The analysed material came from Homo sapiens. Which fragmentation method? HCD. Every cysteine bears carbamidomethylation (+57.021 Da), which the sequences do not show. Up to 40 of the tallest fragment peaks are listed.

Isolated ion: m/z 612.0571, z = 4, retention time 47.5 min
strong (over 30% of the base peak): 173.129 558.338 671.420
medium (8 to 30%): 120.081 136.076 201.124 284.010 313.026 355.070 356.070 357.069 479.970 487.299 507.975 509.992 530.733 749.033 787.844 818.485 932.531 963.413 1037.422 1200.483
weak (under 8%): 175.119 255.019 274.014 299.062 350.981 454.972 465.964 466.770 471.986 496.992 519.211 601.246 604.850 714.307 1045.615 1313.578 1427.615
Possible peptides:
1) SISYDRGEEEAYLNFIAPSKR: 0.90
Monoisotopic mass: 2444.1972 Da
Error: +0.9 ppm
Intensity explained: 56%
Backbone bonds with an ion: 9 of 20
Neutral mass: 2444.199 Da
Stretches of unproven order: S1-I2, S3-A11, P18-K20
Assignments: a2 at 173.129; y5 at 558.338; y6 at 671.420; imm. Y at 136.076; y8 at 932.531; y4 at 487.299; y19^3+ at 749.033; b2 at 201.124; y7 at 818.485; imm. F at 120.081; y1 at 175.119; y9 at 1045.615; y8^2+ at 466.770; y10^2+ at 604.850